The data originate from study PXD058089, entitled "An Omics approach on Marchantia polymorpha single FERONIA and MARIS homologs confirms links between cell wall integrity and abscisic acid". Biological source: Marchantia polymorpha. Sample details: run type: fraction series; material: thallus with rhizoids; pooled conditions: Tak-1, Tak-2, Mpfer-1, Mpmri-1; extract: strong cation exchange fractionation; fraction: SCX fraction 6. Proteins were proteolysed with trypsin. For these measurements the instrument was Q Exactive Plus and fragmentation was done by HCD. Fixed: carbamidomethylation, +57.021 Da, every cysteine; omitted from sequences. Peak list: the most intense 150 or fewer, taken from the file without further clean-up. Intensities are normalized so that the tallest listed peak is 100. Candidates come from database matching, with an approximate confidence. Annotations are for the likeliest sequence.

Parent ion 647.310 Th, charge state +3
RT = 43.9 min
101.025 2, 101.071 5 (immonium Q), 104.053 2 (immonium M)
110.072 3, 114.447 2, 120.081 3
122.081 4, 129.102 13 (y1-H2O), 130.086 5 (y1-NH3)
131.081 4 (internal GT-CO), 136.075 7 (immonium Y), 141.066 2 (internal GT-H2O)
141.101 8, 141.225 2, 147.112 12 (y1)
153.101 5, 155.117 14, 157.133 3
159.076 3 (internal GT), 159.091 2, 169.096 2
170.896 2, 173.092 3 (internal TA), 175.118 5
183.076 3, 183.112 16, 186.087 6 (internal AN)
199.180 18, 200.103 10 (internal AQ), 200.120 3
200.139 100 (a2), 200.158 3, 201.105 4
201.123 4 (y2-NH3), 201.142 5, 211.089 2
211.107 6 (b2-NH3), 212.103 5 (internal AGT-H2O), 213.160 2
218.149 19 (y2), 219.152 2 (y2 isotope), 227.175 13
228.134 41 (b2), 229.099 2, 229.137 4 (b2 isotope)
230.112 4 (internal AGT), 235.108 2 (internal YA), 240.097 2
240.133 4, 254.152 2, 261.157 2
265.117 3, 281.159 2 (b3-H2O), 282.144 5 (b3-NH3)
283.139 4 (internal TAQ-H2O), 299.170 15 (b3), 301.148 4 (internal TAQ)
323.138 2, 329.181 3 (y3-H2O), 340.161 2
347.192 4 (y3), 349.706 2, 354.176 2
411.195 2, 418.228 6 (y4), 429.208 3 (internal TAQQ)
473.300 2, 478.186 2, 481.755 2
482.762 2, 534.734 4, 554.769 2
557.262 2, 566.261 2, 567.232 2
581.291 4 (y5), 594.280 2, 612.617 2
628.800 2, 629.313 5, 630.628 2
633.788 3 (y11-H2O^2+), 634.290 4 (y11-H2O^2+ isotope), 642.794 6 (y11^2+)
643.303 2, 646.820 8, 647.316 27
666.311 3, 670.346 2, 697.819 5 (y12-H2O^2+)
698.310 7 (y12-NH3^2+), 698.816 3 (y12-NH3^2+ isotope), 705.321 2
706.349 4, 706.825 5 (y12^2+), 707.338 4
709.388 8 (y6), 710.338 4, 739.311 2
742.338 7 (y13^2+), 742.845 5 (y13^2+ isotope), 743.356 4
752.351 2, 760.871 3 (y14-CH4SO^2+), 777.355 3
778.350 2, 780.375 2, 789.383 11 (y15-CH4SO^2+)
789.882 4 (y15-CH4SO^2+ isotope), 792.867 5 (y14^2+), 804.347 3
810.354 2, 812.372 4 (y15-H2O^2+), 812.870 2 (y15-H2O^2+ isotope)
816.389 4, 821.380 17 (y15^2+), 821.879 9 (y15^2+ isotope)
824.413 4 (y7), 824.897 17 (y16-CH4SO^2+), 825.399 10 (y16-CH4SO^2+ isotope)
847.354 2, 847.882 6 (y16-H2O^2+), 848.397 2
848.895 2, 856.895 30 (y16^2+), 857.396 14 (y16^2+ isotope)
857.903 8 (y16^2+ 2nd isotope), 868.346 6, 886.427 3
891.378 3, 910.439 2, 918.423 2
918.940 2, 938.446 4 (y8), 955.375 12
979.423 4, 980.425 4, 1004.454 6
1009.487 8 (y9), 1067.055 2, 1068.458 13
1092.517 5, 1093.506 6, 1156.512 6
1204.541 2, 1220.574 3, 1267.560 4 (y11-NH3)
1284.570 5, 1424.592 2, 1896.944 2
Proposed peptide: NLAGTAQQM[Oxidation]ANDKYAEAK
Posterior probability: 99%
Competing matches: none in contention
Formula: C80H130N24O30S
Theoretical neutral mass: 1938.9105 Da
Matched intensity: 59%
Backbone bonds with an ion: 15 of 17
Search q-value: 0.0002
From protein: Uncharacterized protein (Mp_5g23710, A0AAF6BLK4)
Residues: 155-172
Neutral mass: 1938.908 Da
Order not shown by the fragments: N1-L2, Q8-M9